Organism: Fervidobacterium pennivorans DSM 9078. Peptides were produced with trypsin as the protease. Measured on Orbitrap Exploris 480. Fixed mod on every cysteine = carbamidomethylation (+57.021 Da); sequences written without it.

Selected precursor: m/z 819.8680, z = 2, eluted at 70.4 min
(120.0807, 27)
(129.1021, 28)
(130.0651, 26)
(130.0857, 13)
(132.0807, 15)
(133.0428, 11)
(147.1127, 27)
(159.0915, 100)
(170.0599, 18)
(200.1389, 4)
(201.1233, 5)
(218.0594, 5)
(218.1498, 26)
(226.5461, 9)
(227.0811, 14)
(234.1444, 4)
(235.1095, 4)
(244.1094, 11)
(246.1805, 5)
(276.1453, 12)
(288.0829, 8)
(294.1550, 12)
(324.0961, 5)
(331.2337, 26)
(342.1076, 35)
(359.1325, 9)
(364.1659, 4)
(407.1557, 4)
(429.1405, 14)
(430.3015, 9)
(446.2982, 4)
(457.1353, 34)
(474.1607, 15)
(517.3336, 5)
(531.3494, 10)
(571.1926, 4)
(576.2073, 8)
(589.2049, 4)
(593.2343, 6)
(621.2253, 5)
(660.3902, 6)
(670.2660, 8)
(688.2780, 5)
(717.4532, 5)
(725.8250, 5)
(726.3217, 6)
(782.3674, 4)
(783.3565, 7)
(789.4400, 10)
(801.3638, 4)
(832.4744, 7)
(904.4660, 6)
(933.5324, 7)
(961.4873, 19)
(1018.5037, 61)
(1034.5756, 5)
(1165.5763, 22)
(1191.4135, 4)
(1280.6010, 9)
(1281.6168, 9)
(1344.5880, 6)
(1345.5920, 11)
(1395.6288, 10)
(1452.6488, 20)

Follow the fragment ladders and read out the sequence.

At charge 2+, a precursor m/z of 819.8680 gives a neutral mass of 1637.721 Da.

y series, C-terminal residue first, counted from water plus a proton (19.018):
y1 147.1127: +128.0949 = K
y2 218.1498: +71.0371 = A
y3 331.2337: +113.0839 = L/I
y4 430.3015: +99.0678 = V
y5 531.3494: +101.0479 = T
y6 660.3902: +129.0408 = E
y7 789.4400: +129.0498 = E
y8 904.4660: +115.0260 = D
y9 961.4873: +57.0213 = G
y10 1018.5037: +57.0164 = G
y11 1165.5763: +147.0726 = F
y12 1280.6010: +115.0247 = D
y13 1395.6288: +115.0278 = D
y14 1452.6488: +57.0200 = G
Step from the final y ion to the whole peptide (MH+): 186.08 = W

b fragments, read from the N-terminus, starting with one proton (1.007):
b2 244.1094: +243.1021 = tentatively D + K, or D + Q, or E + N, or G + W, order unknown
b3 359.1325: +115.0231 = D
b4 474.1607: +115.0282 = D
b5 621.2253: +147.0646 = F

The match is WGDDFGGDEETVLAK (calculated mass 1637.721 Da). The steps do not tell L from I, so the letters chosen there are not shown by the ladders.

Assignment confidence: near certain, 99%
Peak annotations:
m/z 120.0807: immonium F
m/z 129.1021: y(1)-H2O+
m/z 130.0857: y(1)-NH3+
m/z 147.1127: y(1)+
m/z 159.0915: immonium W
m/z 200.1389: y(2)-H2O+
m/z 201.1233: y(2)-NH3+
m/z 218.1498: y(2)+
m/z 244.1094: b(2)+
m/z 288.0829: internal-GDD
m/z 331.2337: y(3)+
m/z 359.1325: b(3)+
m/z 430.3015: y(4)+
m/z 474.1607: b(4)+
m/z 531.3494: y(5)+
m/z 593.2343: a(5)+
m/z 621.2253: b(5)+
m/z 660.3902: y(6)+
m/z 789.4400: y(7)+
m/z 904.4660: y(8)+
m/z 961.4873: y(9)+
m/z 1018.5037: y(10)+
m/z 1165.5763: y(11)+
m/z 1191.4135: b(11)-H2O+
m/z 1280.6010: y(12)+
m/z 1395.6288: y(13)+
m/z 1452.6488: y(14)+